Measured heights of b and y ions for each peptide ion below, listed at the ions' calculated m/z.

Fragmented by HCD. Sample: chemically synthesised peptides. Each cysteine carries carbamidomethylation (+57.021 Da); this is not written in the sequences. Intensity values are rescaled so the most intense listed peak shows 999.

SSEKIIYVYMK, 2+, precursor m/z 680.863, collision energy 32
<pre>
(147.113,859) (y1)
(175.071,150) (b2)
(278.153,729) (y2)
(304.114,100) (b3)
(411.224,100) (b7++)
(432.209,260) (b4)
(441.217,739) (y3)
(529.309,200) (y8++)
(540.285,290) (y4)
(545.293,619) (b5)
(637.347,160) (y10++)
(658.377,290) (b6)
(703.348,609) (y5)
(816.432,999) (y6)
(821.440,360) (b7)
(920.509,470) (b8)
(929.516,929) (y7)
(1057.611,200) (y8)
(1083.572,180) (b9)
</pre>

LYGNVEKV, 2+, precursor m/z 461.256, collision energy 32
<pre>
(118.086,40) (y1)
(246.181,589) (y2)
(277.155,180) (b2)
(334.176,40) (b3)
(375.224,300) (y3)
(404.714,30) (y7++)
(448.219,30) (b4)
(474.292,110) (y4)
(547.287,30) (b5)
(588.335,90) (y5)
(645.357,999) (y6)
(808.420,599) (y7)
</pre>

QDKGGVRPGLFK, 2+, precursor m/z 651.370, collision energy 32
<pre>
(147.113,450) (y1)
(244.093,380) (b2)
(294.181,300) (y2)
(465.780,90) (y9++)
(529.827,829) (y10++)
(561.340,260) (y5)
(578.317,280) (b11++)
(587.341,350) (y11++)
(717.441,170) (y6)
(741.400,130) (b7)
(873.531,150) (y8)
(895.474,90) (b9)
(930.552,999) (y9)
(1008.559,100) (b10)
(1155.627,100) (b11)
(1173.674,120) (y11)
</pre>